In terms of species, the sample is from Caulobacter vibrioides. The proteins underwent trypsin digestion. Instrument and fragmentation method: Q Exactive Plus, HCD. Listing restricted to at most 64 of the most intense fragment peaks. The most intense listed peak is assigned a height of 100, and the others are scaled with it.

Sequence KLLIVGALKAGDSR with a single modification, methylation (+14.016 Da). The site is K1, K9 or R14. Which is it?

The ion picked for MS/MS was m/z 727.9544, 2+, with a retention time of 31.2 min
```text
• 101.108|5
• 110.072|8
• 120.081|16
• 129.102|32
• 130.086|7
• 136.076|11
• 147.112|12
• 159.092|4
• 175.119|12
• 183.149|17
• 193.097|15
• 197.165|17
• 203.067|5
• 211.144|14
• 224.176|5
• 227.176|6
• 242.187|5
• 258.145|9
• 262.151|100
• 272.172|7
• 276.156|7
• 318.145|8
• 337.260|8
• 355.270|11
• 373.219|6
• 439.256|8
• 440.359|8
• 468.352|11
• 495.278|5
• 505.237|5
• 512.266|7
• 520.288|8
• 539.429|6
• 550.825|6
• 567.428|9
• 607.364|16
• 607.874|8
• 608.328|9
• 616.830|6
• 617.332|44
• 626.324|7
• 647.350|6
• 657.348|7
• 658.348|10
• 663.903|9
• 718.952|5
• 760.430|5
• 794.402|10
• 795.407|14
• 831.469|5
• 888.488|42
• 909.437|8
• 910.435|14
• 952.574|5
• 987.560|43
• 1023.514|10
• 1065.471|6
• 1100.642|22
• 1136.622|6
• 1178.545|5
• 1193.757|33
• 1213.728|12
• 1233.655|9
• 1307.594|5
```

y1 at 175.119, y2 at 262.151 and b12 at 1193.757 will fit K9 but will not fit R14. Ion(s) y9 at 888.488, y10 at 987.560 and y11 at 1100.642: match for K9, no match for K1. The site is K9, and the peptide is written KLLIVGALK[Methyl]AGDSR.

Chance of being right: 85%
Peaks accounted for:
175.119,y1
262.151,y2
505.237,y5
647.350,y6
760.430,y7
831.469,y8
888.488,y9
987.560,y10
1100.642,y11
550.825,y11++
1213.728,y12
607.364,y12++
663.903,y13++
242.187,b2
355.270,b3
468.352,b4
567.428,b5
1193.757,b12
224.176,b2-H2O
337.260,b3-H2O
101.108,a1
440.359,a4
539.429,a5
718.952,precursor-H2O++
203.067,internal-DS
227.176,internal-LL